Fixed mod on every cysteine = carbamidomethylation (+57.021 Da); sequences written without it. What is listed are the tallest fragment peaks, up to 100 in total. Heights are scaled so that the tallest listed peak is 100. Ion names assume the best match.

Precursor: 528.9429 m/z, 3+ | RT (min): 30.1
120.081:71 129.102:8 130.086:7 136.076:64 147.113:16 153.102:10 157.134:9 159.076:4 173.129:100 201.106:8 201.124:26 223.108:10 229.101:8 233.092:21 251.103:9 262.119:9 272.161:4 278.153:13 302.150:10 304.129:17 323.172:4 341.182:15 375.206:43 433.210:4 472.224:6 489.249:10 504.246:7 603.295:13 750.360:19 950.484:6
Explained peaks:
147.113  y1 +K
278.153  y2 +M
375.206  y3 +P
489.249  y4 +N
603.295  y5 +N
302.150  y5++
750.360  y6 +F
950.484  y8 +SL
201.124  b2 +SL
129.102  y1-H2O
130.086  y1-NH3
472.224  y4-NH3
433.210  b4-H2O
504.246  b5-H2O
173.129  a2
159.076  int SA
201.106  int PM-CO
223.108  int YS-CO
229.101  int PM
233.092  int YS-H2O
251.103  int YS
262.119  int FN
272.161  int SAI
120.081  imm F
136.076  imm Y
Sequence: SLYSAISLFNNPMK (0.99)
Chemical formula: C72H113N17O21S
Monoisotopic mass: 1583.8018 Da
Intensity explained: 90%
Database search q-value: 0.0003
From protein: Asporin (Aspn, Q99MQ4)
Organism: Mus musculus
Neutral mass: 1583.807 Da
Residues whose order the peaks leave open: S1-L2, Y3-I6, S7-L8

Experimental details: Taxonomy: Mus musculus. The study asks how the tendon lineage factor scleraxis modulates tendon cell activity during growth. Plantaris tendons from wild type and scleraxis mutant mice were collected after 7 and 14 days of mechanical overload (n=4 per group) and analysed by label-free proteomics. Experimental condition: material: plantaris tendon; genotype: wild type; treatment: mechanical overload; time: 14 days overload; extract: 4 M guanidine-HCl soluble fraction. Proteolysis: trypsin. The mass spectrometer used for acquisition was Q Exactive.